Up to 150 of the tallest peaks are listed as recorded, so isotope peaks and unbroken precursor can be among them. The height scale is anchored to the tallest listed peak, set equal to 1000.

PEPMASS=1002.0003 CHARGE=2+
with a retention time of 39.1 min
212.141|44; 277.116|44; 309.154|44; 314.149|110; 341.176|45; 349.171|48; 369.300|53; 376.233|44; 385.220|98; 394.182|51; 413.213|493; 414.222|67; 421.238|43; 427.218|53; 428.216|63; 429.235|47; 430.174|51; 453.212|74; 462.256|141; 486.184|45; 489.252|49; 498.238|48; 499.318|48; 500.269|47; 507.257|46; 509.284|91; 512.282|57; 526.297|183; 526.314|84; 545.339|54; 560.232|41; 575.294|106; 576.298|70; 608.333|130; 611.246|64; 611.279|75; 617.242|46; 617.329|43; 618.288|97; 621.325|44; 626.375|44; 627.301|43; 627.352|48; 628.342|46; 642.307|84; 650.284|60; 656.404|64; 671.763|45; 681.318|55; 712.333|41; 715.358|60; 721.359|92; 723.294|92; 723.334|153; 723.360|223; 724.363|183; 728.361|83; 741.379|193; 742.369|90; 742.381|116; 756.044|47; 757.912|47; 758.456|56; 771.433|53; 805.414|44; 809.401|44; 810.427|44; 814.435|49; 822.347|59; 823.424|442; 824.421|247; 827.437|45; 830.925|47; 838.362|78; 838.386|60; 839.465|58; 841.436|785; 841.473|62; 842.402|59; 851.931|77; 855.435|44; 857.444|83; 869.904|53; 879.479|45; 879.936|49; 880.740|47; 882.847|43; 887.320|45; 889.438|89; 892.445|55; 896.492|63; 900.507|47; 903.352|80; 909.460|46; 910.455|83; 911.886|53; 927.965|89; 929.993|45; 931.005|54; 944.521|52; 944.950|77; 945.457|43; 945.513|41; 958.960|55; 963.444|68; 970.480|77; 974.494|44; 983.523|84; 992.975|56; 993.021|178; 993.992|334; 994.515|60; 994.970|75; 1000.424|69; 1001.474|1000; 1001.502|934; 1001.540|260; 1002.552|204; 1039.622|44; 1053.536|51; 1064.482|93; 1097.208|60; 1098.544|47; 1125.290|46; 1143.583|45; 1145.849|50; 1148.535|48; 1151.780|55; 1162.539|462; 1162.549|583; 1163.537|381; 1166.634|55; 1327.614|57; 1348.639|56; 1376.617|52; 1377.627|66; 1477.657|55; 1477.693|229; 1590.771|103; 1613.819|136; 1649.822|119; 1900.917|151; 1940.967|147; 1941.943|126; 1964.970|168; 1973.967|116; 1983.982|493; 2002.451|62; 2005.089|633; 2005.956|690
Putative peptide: ANQVITN[+0.9840]VPNIDM[+15.9949]NSDLK 0.98
Molecular formula: C83H139N23O32S
Theoretical neutral mass: 2001.9677 Da
Mass error: +9.1 ppm
Backbone bonds with an ion: 10 of 17
Organism: Chryseobacterium nematophagum
Order taken from the database: A1-N2, P9-I11, M13-N14, S15-K18
Marked peaks:
b8 841.44
b4 413.21
y10 1162.54
b8-H2O 823.42
y10 iso1 1163.54
b8-H2O iso1 824.42
y13 1477.69
b5 526.30
y6 723.33
y4 462.26
b3 314.15
y14 1590.77
a4 385.22
b7 742.37
y7 838.36
y12 iso1 1377.63
precursor-H2O++ 992.98
y12 1376.62
b6 627.35
VITN[+0.9840] internal 429.24
y10-CH4SO 1098.54
y16++ 909.46

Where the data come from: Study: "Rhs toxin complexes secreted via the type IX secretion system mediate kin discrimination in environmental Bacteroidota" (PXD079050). Source species: Chryseobacterium nematophagum. The sample: material: culture supernatant (secreted proteins); genotype: wild type; time: overnight culture; extract: TCA precipitation. Peptides were produced with trypsin as the protease. Instrument: timsTOF HT.